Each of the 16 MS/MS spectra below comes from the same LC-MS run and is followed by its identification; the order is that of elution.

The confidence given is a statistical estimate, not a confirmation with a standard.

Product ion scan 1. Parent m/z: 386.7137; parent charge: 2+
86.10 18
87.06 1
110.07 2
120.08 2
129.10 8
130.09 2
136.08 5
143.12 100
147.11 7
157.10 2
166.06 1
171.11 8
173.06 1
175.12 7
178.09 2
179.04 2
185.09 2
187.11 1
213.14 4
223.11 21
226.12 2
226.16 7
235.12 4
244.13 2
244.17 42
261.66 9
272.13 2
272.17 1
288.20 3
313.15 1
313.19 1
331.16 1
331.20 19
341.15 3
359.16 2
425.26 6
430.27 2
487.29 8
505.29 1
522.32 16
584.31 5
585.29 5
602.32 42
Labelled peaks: y1-H2O 129.10; y1-NH3 130.09; y1 147.11; y2-H2O 226.16; y2 244.17
Plausible peptides:
1) SSKPEPK	0.85
2) PKTDSPK	0.10
More than one sequence is compatible with the scan.
Organism: Mus musculus

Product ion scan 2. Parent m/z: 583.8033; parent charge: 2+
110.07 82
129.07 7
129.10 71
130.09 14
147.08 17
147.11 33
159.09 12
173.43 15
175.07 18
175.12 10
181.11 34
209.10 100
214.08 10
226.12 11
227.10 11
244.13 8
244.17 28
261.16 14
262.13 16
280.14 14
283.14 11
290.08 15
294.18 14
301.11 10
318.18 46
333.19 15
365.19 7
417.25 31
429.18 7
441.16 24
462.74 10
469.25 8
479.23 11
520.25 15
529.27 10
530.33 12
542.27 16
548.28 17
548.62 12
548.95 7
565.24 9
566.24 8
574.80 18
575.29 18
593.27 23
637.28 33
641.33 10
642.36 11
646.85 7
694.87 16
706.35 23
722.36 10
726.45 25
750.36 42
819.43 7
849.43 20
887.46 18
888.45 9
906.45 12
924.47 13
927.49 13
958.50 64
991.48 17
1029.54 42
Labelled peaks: Imm-H 110.07; y1-H2O 129.10; y1-NH3 130.09; y1 147.11; a2 181.11; b2 209.10; y2-NH3 244.13; y2 261.16; b3-H2O 262.13; b3 280.14; y3 318.18; y4 417.25; internal AC[+58.0055]PV 429.18; b4 441.16; y5 530.33; prec-H2O^2 574.80; prec-NH3^2 575.29; b6 637.28; a7 722.36; y7 726.45; b7 750.36; b8 849.43; y8 887.46; y8 isotope 888.45; b9 906.45; y9 958.50; y10 1029.54
Plausible peptides:
1) HAAC[+58.0055]PVLVGNK	0.90
Organism: Mus musculus

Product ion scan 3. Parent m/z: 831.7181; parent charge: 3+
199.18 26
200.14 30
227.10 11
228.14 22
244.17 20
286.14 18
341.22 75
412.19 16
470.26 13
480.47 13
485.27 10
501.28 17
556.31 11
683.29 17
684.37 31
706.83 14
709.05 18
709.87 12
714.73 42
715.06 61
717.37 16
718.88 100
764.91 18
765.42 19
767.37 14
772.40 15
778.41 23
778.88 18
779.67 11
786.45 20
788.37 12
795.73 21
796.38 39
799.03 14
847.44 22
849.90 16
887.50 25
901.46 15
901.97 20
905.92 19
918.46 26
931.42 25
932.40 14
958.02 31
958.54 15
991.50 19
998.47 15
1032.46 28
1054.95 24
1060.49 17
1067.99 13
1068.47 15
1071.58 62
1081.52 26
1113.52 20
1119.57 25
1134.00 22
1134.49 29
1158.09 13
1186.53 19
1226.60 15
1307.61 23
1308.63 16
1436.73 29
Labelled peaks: y2 244.17; b3 286.14; y3 341.22; y5 485.27; y6 556.31; b6 683.29; y8 684.37; b12^2 706.83; y14-NH3^2 709.87; b13^2 788.37; b7 796.38; y9 847.44; y10-NH3 901.46; y17^2 905.92; y10 918.46; y19^2 1054.95; b20-H2O^2 1067.99; b20-NH3^2 1068.47; y11 1081.52; b10 1186.53; y13 1307.61; y13 isotope 1308.63
Plausible peptides:
1) VGEVC[+58.0055]HITC[+58.0055]KPEYAYGAAGSPPK	0.90
Organism: Mus musculus

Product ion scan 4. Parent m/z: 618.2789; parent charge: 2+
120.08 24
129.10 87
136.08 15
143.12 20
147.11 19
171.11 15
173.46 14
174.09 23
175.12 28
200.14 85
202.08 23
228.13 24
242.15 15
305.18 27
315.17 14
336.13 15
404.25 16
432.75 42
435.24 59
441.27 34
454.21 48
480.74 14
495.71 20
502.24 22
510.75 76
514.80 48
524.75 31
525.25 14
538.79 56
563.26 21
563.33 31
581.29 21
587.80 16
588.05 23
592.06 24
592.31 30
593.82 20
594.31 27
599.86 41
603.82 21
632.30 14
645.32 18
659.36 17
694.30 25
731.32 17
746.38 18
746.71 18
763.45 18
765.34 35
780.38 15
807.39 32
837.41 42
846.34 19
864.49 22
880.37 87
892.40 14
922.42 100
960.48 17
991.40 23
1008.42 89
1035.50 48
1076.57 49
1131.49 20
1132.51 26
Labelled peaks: y1 175.12; a2 200.14; b2 228.13; y2 336.13; y8-H2O^2 495.71; y4 563.26; y5 694.30; y6 765.34; y7 880.37; y8-NH3 991.40; y8 1008.42
Plausible peptides:
1) NLQDAMQVC[+58.0055]R	0.90
Organism: Mus musculus

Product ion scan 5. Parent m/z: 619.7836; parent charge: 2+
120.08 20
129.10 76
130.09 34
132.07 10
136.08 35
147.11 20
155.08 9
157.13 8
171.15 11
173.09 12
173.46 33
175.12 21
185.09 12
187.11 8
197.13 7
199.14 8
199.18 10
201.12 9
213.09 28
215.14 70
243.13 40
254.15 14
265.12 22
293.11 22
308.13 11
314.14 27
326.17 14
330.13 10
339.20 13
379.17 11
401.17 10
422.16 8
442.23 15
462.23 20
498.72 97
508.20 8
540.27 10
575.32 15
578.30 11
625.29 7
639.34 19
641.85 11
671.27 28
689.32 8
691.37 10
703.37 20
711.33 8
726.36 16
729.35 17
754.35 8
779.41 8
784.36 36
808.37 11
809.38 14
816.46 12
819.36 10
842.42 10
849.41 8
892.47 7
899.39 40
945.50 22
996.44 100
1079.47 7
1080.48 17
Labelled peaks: y1-H2O 129.10; y1-NH3 130.09; Imm-Y 136.08; y1 147.11; internal PD-CO 185.09; internal PD 213.09; a2 215.14; b2 243.13; internal YE-CO 265.12; internal YE 293.11; y2 308.13; internal PDL 326.17; y3 379.17; y8^2 498.72; y4 508.20; y5 671.27; internal PDLYEA 689.32; y6 784.36; y7 899.39; y8 996.44
Plausible peptides:
1) LEPDLYEAC[+58.0055]K	0.90
Organism: Mus musculus

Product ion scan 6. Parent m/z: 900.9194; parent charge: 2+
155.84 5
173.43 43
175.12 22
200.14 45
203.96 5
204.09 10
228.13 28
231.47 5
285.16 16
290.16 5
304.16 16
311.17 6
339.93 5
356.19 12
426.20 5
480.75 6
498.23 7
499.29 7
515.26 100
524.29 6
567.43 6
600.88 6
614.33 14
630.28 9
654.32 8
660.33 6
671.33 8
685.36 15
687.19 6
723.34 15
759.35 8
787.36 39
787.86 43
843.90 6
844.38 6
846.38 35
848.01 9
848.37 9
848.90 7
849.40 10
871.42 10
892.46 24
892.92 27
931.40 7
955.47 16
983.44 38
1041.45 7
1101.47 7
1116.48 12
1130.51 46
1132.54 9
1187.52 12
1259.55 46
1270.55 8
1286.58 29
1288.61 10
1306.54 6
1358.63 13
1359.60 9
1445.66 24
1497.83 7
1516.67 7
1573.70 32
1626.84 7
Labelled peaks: y1 175.12; a2 200.14; b2 228.13; b3 285.16; y2 304.16; internal VPN 311.17; b4 356.19; b5-NH3 426.20; y4-NH3 498.23; y4 515.26; b6-H2O 524.29; y5 614.33; y10^2 630.28; b7-NH3 654.32; b7 671.33; y6 685.36; y12^2 723.34; y14^2 787.36; y14^2 isotope 787.86; y15^2 843.90; y7 846.38; b9 955.47; y8 983.44; b10 1116.48; y9 1130.51; b11 1187.52; y10 1259.55; b12 1286.58; y11 1358.63; y12 1445.66; y13 1516.67; y14 1573.70
Plausible peptides:
1) NIGASVEFHC[+58.0055]AVPNER	0.90
Organism: Mus musculus

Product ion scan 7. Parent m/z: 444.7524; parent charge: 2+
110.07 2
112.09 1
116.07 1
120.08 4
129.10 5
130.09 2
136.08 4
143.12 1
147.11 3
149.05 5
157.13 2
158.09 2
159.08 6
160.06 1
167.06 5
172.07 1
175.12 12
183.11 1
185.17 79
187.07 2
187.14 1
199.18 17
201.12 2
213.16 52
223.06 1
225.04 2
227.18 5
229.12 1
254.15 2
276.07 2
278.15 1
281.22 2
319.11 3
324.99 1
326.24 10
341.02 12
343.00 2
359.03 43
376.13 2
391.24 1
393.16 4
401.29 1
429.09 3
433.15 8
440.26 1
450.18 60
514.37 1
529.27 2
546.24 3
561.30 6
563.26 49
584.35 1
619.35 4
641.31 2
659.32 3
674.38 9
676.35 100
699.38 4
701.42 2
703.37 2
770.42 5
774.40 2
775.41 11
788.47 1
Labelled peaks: Imm-R-NH3 112.09; y1-NH3 158.09; y1 175.12; a2 185.17; internal LI-CO 199.18; b2 213.16; internal LI 227.18; internal GGC[+58.0055] 276.07; y2-NH3 319.11; b3 326.24; y3-NH3 376.13; y3 393.16; y4-NH3 433.15; y4 450.18; y5-NH3 546.24; y5 563.26; y6-NH3 659.32; y6 676.35; y7 775.41
Plausible peptides:
1) LVLIGGC[+58.0055]R	0.90
Organism: Mus musculus

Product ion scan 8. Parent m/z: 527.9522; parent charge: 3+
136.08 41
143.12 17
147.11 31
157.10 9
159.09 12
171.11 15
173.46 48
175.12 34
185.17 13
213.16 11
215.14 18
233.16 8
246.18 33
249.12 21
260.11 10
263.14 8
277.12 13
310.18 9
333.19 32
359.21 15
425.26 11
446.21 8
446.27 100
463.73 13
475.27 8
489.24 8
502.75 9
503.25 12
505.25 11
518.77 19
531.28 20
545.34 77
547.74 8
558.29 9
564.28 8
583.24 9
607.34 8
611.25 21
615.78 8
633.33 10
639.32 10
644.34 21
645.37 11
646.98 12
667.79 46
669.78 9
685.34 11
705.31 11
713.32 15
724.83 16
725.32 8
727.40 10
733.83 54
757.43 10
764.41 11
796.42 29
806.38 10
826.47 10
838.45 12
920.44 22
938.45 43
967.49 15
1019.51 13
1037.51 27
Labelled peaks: y1 175.12; a2 215.14; y3 333.19; y4 446.27; b4-H2O 475.27; y5 545.34; b6-H2O 645.37; b7-H2O 806.38; b8-H2O 920.44; b8 938.45; b9-H2O 1019.51; b9 1037.51
Plausible peptides:
1) ELLHLGC[+58.0055]NVVIASR	0.90
Organism: Mus musculus

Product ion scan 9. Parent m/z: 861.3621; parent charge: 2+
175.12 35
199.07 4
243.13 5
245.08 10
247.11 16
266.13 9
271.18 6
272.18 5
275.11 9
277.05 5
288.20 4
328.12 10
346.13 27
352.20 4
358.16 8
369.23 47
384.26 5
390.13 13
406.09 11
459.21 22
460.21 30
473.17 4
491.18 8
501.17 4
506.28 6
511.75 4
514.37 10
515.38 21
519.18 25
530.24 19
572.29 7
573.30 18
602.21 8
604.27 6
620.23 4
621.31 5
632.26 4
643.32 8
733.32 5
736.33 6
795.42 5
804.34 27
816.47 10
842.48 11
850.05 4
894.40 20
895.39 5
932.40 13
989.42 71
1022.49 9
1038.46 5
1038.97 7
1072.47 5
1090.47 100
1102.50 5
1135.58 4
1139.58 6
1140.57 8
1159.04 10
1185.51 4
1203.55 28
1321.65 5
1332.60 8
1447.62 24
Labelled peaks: y1 175.12; internal EL 243.13; internal DE 245.08; a2 247.11; b2 275.11; internal C[+58.0055]D 277.05; y3-NH3 352.20; internal DEL 358.16; y3 369.23; b3 390.13; internal C[+58.0055]DE 406.09; internal DELT 459.21; a4 491.18; b4-H2O 501.17; b4 519.18; y4 530.24; a5 604.27; b5 632.26; y5 643.32; y6 804.34; y7 932.40; y8 989.42; y9-H2O 1072.47; y9 1090.47; y10 1203.55; y11 1332.60; y12 1447.62
Plausible peptides:
1) LC[+58.0055]DELTGQC[+58.0055]IC[+58.0055]PPR	0.90
Organism: Mus musculus

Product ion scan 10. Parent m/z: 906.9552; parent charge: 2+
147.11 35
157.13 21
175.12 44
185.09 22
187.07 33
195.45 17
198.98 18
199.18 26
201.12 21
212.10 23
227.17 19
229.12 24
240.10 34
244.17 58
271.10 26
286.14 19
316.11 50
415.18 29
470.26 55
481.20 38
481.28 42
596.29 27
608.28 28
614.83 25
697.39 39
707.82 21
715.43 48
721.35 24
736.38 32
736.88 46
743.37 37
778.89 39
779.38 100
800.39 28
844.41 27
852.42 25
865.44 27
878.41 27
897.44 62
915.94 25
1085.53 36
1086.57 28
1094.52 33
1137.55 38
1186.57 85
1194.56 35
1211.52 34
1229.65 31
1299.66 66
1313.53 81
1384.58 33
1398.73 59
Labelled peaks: y1 147.11; b2 187.07; y2 244.17; b3 316.11; b4 415.18; y4 470.26; y7 697.39; y10 1085.53; y11 1186.57; y12 1299.66; y13 1398.73
Plausible peptides:
1) GEEVVLTC[+58.0055]QVGGLPEPK	0.90
Organism: Mus musculus

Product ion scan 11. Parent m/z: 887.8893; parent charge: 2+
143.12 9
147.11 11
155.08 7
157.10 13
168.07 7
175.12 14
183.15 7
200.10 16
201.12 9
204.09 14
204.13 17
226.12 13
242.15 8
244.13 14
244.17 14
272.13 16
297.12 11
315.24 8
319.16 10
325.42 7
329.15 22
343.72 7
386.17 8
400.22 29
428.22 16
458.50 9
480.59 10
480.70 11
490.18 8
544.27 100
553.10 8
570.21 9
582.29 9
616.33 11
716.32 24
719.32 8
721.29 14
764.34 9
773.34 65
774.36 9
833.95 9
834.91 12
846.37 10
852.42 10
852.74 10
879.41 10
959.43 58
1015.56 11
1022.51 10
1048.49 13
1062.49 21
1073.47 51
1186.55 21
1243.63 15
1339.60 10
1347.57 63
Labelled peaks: y1 147.11; b2 157.10; y2 204.13; internal PQ 226.12; a3 244.13; b3 272.13; y3 319.16; b4 329.15; a5 400.22; b5 428.22; y5 544.27; y7 716.32; y8 773.34; y9 959.43; y10 1073.47; y11 1186.55; y12 1347.57
Plausible peptides:
1) GVDGVC[+58.0055]LNWGGDPQDGK	0.90
Organism: Mus musculus

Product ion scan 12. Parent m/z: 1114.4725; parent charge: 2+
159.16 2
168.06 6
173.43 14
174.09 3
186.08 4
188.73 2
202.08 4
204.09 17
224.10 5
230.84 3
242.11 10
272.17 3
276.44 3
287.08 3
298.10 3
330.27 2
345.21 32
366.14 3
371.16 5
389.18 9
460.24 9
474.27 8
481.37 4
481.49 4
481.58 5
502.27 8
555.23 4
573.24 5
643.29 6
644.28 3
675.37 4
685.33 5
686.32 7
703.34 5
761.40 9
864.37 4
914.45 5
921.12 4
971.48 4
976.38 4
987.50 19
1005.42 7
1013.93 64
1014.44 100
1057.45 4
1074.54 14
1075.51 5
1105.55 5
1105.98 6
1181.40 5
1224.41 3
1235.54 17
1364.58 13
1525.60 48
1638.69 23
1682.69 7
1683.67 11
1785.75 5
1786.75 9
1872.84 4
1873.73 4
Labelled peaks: a2 174.09; b2 202.08; internal SPG-H2O 224.10; internal SPG 242.11; y3 345.21; internal PGSF 389.18; y4 460.24; internal PGSFI 502.27; b6-NH3 573.24; internal PESTLD 643.29; b7-H2O 685.33; b7-NH3 686.32; b7 703.34; y7 761.40; b9-NH3 976.38; y9 987.50; y18-NH3^2 1005.42; y18^2 1013.93; y18^2 isotope 1014.44; y19^2 1057.45; y10 1074.54; b11-NH3 1224.41; y11 1235.54; y12 1364.58; y13 1525.60; y14 1638.69; y15 1785.75; y15 isotope 1786.75
Plausible peptides:
1) NSPGSFIC[+58.0055]EC[+58.0055]SPESTLDPTK	0.90
Organism: Mus musculus

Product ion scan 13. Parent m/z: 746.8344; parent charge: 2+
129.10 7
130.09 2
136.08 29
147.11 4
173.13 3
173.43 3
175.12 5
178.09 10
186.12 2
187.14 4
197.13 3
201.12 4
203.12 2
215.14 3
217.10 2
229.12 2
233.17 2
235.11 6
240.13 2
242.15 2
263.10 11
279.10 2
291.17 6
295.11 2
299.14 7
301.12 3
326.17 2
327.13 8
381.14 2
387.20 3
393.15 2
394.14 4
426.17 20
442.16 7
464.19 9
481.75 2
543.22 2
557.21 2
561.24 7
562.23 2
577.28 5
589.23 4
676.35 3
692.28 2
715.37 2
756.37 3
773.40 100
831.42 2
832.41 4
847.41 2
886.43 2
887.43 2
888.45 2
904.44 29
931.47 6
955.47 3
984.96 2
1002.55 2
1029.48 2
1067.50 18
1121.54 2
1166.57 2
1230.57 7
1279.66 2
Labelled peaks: Imm-Y 136.08; y1 175.12; internal PV 197.13; a2 235.11; internal IAG 242.15; b2 263.10; internal DY 279.10; internal YM 295.11; internal YY-CO 299.14; internal YY 327.13; y7^2 387.20; y3 393.15; b3 426.17; internal DYY 442.16; y4 464.19; a4 561.24; a4 isotope 562.23; y5 577.28; b4 589.23; y6 676.35; y7-NH3 756.37; y7 773.40; y8 904.44; b8 1029.48; y9 1067.50; y10 1230.57
Plausible peptides:
1) FDYYMPVIAGC[+58.0055]R	0.90
Organism: Mus musculus

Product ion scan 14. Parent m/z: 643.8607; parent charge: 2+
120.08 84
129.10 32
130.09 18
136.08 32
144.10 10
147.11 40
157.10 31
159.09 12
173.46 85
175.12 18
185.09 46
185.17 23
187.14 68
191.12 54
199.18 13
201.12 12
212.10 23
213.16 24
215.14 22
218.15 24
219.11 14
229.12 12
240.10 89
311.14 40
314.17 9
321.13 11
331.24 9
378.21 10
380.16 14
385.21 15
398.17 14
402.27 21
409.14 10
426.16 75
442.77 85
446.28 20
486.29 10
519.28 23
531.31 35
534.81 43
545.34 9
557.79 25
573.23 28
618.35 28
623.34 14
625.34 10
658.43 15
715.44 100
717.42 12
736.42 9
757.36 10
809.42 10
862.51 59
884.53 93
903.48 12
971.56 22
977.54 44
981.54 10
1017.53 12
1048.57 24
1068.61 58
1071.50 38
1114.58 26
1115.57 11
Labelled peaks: Imm-F 120.08; y1-H2O 129.10; y1-NH3 130.09; y1 147.11; Imm-W 159.09; a2 191.12; b2 219.11; y7^2 442.77; y3 446.28; y8^2 486.29; y9^2 534.81; internal PSPEIV 623.34; internal PEIVW 625.34; y5 658.43; y7 884.53; y8 971.56; y9 1068.61
Plausible peptides:
1) AFPSPEIVWLK	0.99
Organism: Mus musculus
Likely co-fragmented peptide: LVLYTILPNGEVVGDTVK (3+), giving b2 213.16; y5 519.28; y6 618.35; y7 717.42; y9 903.48; y10 1017.53; y11 1114.58

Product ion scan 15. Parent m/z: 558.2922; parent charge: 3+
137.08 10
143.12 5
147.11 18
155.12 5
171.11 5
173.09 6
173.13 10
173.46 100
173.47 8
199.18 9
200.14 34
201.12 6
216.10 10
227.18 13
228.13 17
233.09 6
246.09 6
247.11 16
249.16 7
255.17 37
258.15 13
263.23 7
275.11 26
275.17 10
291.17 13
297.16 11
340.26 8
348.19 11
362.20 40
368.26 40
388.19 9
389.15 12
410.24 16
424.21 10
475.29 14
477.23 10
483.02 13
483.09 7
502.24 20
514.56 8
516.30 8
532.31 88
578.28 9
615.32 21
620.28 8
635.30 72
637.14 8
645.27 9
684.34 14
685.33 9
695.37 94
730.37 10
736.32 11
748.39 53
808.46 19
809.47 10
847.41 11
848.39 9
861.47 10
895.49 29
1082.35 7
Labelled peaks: internal GI-CO 143.12; y1 147.11; internal GI 171.11; y3-NH3^2 173.09; internal SL-CO 173.13; internal LL-CO 199.18; a2 200.14; internal SL 201.12; internal SQ 216.10; internal LL 227.18; b2 228.13; internal LC[+58.0055]-CO 247.11; y2-NH3 258.15; internal LC[+58.0055] 275.11; y2 275.17; y6^2 348.19; y3 362.20; internal LC[+58.0055]L 388.19; b3 389.15; y4 475.29; b4 502.24; y5 532.31; b5 615.32; y6 695.37; y7 808.46; y7 isotope 809.47; b7-H2O 847.41; b7-NH3 848.39; y8 895.49
Plausible peptides:
1) NLC[+58.0055]LLYSLYGISQK	0.90

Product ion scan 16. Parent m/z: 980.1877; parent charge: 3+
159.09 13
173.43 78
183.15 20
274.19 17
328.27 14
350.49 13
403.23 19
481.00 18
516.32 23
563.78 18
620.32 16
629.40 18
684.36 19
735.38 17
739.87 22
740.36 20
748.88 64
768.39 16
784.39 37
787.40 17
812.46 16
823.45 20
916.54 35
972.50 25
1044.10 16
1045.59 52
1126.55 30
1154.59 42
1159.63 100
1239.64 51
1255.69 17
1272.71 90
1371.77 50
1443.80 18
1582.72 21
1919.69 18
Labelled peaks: y2 274.19; y3 403.23; y4 516.32; b11^2 563.78; b12^2 620.32; y5 629.40; b13^2 684.36; b14-H2O^2 739.87; b14-NH3^2 740.36; b14^2 748.88; b15^2 784.39; b8 823.45; y8 916.54; y9 1045.59; b11 1126.55; y10 1159.63; b12 1239.64; y11-NH3 1255.69; y11 1272.71; y12 1371.77
Plausible peptides:
1) VNGRPLADSSELQEAVLNESSLLLEVR	0.99
Organism: Mus musculus

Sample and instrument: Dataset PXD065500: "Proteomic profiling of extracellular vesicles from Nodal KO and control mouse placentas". The sample was taken from Mus musculus. Conditions of this sample: material: placental extracellular vesicles; time: embryonic day 10.5; extract: size exclusion chromatography EVs, gel band. For digestion, trypsin was used. The mass spectrometer was Orbitrap Fusion.